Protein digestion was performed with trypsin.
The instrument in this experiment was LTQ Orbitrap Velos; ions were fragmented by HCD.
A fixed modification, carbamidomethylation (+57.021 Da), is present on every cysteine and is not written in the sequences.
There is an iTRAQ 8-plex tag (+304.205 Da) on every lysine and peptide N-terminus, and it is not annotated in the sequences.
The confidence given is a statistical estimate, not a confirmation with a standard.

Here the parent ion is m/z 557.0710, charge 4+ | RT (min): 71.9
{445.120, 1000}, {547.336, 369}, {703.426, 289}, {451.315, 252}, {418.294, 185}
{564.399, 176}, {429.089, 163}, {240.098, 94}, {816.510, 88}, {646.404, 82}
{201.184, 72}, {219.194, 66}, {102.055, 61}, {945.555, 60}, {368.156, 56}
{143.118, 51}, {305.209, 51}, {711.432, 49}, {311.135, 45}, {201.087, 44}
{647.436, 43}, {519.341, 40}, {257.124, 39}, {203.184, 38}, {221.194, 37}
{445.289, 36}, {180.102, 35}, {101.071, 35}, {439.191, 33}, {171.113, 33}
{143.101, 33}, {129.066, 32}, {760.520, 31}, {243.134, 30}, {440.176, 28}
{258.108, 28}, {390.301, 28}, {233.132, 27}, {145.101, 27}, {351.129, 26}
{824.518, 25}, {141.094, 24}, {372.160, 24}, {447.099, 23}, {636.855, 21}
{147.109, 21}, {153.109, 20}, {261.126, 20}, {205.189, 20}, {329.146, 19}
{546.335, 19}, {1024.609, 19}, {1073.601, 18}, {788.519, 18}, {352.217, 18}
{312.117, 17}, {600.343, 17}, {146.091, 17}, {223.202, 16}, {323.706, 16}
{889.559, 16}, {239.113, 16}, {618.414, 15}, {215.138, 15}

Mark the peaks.
y1+ = 451.315 | y2+ = 564.399 | y3+ = 711.432 | y4+ = 824.518 | b1+ = 418.294 | b2+ = 547.336 | b3+ = 646.404 | b4+ = 703.426 | b5+ = 816.510 | b6+ = 945.555 | b7+ = 1073.601 | y3-CH4SO+ = 647.436 | y4-CH4SO+ = 760.520 | y5-CH4SO+ = 889.559 | a1+ = 390.301 | a2+ = 519.341 | a3+ = 618.414 | a5+ = 788.519 | int QAE-H2O = 311.135 | int QAE = 329.146 | imm. Q = 101.071 | imm. E = 102.055 | cleaved tag = 305.209

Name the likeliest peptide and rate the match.
- LEVGLEQQAELM(ox)LK [99%]

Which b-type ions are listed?
b1, b2, b3, b4, b5, b6 and b7.

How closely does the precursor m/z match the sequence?
The calculated m/z is 557.0722, so the error is -2.2 ppm.